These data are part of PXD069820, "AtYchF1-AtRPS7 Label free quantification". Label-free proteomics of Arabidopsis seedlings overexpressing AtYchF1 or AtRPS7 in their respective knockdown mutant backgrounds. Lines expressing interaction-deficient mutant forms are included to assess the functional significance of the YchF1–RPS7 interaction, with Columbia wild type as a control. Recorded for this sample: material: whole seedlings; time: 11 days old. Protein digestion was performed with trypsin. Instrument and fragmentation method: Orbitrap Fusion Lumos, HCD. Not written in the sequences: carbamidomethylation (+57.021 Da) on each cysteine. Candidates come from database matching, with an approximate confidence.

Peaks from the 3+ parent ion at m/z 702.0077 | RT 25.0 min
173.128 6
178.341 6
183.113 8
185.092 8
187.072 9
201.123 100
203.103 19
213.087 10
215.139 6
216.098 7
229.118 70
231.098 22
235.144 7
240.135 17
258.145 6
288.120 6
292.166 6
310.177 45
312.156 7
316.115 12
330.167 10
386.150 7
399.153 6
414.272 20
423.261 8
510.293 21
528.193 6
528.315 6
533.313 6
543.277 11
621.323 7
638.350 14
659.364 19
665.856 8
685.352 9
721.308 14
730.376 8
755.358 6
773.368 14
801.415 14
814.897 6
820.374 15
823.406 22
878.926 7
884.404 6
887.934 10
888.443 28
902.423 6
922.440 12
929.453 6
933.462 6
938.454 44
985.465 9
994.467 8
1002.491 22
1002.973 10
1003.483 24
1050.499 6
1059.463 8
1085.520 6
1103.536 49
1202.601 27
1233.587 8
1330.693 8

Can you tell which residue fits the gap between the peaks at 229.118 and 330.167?
Peak-to-peak difference 101.049; matches threonine (T), residue mass 101.048.

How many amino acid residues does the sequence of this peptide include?
It has 18 residues.

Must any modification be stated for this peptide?
None.

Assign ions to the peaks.
310.18 y2 +YK, 423.26 y3 +I, 510.29 y4 +S, 638.35 y5 +Q, 801.42 y6 +Y, 888.44 y7 +S, 1002.49 y8 +N, 1103.54 y9 +T, 1202.60 y10 +V, 1330.69 y11 +K, 665.86 y11++, 730.38 y12++ +E, 823.41 y14++ +GE, 887.93 y15++ +E, 938.45 y16++ +T, 1002.97 y17++ +E, 229.12 b2 +VE, 330.17 b3 +T, 292.17 y2-H2O, 621.32 y5-NH3, 985.47 y8-NH3, 814.90 y14-NH3++, 878.93 y15-H2O++, 929.45 y16-H2O++, 994.47 y17-NH3++, 312.16 b3-H2O, 884.40 b8-H2O, 201.12 a2, 187.07 int EG, 203.10 int ET-CO, 213.09 int ET-H2O, 216.10 int TN, 231.10 int ET, 240.14 int EK-H2O, 258.15 int EK, 288.12 int TEG, 316.12 int EGE, 1003.48 y17++ isotope

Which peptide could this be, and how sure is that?
1. VETEGEEKVTNSYQSIYK (99%)

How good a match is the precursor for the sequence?
The error is +0.2 ppm, given a calculated m/z of 702.0075.